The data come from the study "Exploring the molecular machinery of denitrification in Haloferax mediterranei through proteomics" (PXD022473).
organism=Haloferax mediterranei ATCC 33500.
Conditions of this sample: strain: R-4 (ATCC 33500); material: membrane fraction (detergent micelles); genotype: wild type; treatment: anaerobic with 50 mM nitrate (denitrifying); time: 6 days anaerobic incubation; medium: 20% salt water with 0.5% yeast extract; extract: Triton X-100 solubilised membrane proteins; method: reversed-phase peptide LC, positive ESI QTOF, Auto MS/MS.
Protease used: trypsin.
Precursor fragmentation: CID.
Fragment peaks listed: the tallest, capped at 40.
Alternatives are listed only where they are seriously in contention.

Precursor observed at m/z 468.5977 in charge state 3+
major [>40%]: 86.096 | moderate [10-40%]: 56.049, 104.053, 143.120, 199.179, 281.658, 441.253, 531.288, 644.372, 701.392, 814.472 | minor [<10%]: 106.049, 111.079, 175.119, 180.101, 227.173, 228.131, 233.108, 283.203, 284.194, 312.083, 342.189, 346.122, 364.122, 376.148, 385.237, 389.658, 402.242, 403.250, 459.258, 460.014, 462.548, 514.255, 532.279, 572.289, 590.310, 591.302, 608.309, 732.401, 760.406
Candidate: LIMTMLGLENIR - near certain
Theoretical neutral mass: 1402.7676 Da
Error: +2.6 ppm
Explained intensity: 67%
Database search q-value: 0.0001
Protein's organism: Haloferax mediterranei
Neutral mass: 1402.771 Da
Peak identities: 86.10 = immonium L/I, 104.05 = immonium M, 175.12 = y1+, 199.18 = a2+, 227.17 = b2+, 228.13 = int. NI, 284.19 = int. LGL, 342.19 = y6-H2O++, 402.24 = y3+, 441.25 = b4-H2O+, 459.26 = b4+, 514.26 = y4-NH3+, 531.29 = y4+, 572.29 = b5-H2O+, 590.31 = b5+, 644.37 = y5+, 701.39 = y6+, 760.41 = b7+, 814.47 = y7+